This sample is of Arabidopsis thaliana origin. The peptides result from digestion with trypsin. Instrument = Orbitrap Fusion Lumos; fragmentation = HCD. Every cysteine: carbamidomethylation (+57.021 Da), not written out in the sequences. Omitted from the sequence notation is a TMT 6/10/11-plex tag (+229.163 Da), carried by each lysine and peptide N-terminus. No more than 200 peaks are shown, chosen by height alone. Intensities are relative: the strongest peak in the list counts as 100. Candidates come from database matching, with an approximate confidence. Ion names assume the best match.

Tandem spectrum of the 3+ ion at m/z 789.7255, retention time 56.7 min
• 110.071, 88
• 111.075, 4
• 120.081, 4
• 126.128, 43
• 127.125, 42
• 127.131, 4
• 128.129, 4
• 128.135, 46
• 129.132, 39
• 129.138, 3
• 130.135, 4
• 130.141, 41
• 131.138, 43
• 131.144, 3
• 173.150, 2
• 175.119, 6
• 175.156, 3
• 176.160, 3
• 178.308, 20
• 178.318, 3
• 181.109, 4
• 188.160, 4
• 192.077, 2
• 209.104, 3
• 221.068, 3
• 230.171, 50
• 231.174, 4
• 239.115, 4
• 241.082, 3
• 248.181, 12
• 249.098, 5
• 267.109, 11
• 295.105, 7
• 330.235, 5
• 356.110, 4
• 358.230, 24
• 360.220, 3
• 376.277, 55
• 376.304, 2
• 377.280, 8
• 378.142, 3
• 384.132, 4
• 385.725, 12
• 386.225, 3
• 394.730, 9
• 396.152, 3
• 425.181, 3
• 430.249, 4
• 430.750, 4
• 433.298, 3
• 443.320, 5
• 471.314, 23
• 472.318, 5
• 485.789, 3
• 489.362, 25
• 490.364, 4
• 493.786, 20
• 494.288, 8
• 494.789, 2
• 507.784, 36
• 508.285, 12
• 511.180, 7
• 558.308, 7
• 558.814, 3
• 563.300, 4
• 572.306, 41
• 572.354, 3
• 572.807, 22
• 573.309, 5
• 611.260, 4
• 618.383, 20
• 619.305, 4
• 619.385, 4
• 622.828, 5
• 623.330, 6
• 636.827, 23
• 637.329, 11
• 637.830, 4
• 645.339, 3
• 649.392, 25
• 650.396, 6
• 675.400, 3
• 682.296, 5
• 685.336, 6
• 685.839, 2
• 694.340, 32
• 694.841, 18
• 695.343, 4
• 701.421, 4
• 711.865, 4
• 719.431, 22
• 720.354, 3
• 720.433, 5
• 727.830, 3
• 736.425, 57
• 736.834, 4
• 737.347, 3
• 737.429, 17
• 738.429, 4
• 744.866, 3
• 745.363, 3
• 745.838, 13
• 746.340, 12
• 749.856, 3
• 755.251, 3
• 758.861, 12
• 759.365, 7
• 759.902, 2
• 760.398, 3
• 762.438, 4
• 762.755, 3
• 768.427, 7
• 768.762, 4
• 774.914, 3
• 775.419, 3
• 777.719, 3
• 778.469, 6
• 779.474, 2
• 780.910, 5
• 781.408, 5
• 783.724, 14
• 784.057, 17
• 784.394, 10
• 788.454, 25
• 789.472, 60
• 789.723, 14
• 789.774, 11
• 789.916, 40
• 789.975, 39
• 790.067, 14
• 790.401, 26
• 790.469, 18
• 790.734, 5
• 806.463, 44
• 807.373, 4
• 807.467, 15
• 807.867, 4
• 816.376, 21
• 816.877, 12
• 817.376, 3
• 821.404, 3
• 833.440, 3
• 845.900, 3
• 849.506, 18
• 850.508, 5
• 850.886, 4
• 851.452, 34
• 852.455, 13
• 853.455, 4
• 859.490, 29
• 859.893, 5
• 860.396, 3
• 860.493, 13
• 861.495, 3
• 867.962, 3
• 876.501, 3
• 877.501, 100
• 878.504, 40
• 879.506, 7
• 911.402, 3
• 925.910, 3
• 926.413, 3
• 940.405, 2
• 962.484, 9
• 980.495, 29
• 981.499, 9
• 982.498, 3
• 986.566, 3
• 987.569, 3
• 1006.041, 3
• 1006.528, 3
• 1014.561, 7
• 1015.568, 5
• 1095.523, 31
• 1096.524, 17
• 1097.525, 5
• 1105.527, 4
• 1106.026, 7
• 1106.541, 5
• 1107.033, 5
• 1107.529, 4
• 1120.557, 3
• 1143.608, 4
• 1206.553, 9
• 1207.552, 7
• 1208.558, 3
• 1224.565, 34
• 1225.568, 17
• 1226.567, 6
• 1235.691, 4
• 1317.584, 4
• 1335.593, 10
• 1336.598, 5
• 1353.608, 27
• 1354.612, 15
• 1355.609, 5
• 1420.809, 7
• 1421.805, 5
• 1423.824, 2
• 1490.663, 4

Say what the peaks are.
mz,ion
376.277,y1
489.362,y2
649.392,y3
736.425,y4
851.452,y5
980.495,y6
1095.523,y7
1224.565,y8
1353.608,y9
1490.663,y10
745.838,y10++
358.230,b1
471.314,b2
618.383,b3
719.431,b4
806.463,b5
877.501,b6
1014.561,b7
507.784,b7++
1143.608,b8
572.306,b8++
636.827,b9++
694.340,b10++
758.861,b11++
816.376,b12++
859.893,b13++
833.440,y5-H2O
962.484,y6-H2O
1206.553,y8-H2O
1335.593,y9-H2O
736.834,y10-H2O++
701.421,b4-H2O
859.490,b6-H2O
563.300,b8-H2O++
685.336,b10-H2O++
749.856,b11-H2O++
807.373,b12-H2O++
807.867,b12-NH3++
850.886,b13-H2O++
330.235,a1
443.320,a2
778.469,a5
849.506,a6
986.566,a7
783.724,precursor-H2O+++
789.723,precursor+++
181.109,AH-CO internal
209.104,AH internal
239.115,HE-CO internal
249.098,HE-H2O internal
267.109,HE internal
378.142,HEE-H2O internal
396.152,HEE internal
425.181,SAHE internal
511.180,HEED internal
110.071,immonium H
120.081,immonium F
230.171,cleaved tag
126.128,tag reporter
127.125,tag reporter
127.131,tag reporter
128.129,tag reporter
128.135,tag reporter
129.132,tag reporter
129.138,tag reporter
130.135,tag reporter
130.141,tag reporter
131.138,tag reporter
131.144,tag reporter
111.075,immonium H iso1
231.174,cleaved tag iso1
377.280,y1 iso1
472.318,b2 iso1
490.364,y2 iso1
508.285,b7++ iso1
572.807,b8++ iso1
573.309,b8++ iso2
619.385,b3 iso1
637.329,b9++ iso1
637.830,b9++ iso2
650.396,y3 iso1
685.839,b10-H2O++ iso1
694.841,b10++ iso1
695.343,b10++ iso2
720.433,b4 iso1
737.429,y4 iso1
738.429,y4 iso2
746.340,y10++ iso1
759.365,b11++ iso1
779.474,a5 iso1
784.057,precursor-H2O+++ iso1
784.394,precursor-H2O+++ iso2
807.467,b5 iso1
816.877,b12++ iso1
817.376,b12++ iso2
850.508,a6 iso1
852.455,y5 iso1
853.455,y5 iso2
860.396,b13++ iso1
860.493,b6-H2O iso1
861.495,b6-H2O iso2
878.504,b6 iso1
879.506,b6 iso2
981.499,y6 iso1
982.498,y6 iso2
987.569,a7 iso1
1015.568,b7 iso1
1096.524,y7 iso1
1097.525,y7 iso2
1207.552,y8-H2O iso1
1208.558,y8-H2O iso2
1225.568,y8 iso1
1226.567,y8 iso2
1336.598,y9-H2O iso1
1354.612,y9 iso1
1355.609,y9 iso2

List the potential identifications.
QIFTSAHEEDEDSCLK - 99%

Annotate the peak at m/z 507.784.
Ion: b7++. m/z: 507.784. Corresponds to the first 7 residues (QIFTSAH), charge 2+.

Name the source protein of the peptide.
Phospholipid:diacylglycerol acyltransferase 1 (PDAT1, Q9FNA9), residues 549 to 564; the same sequence is also encoded elsewhere (other genes: 3).

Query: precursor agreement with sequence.
Calculated m/z: 789.7228; error: +3.4 ppm.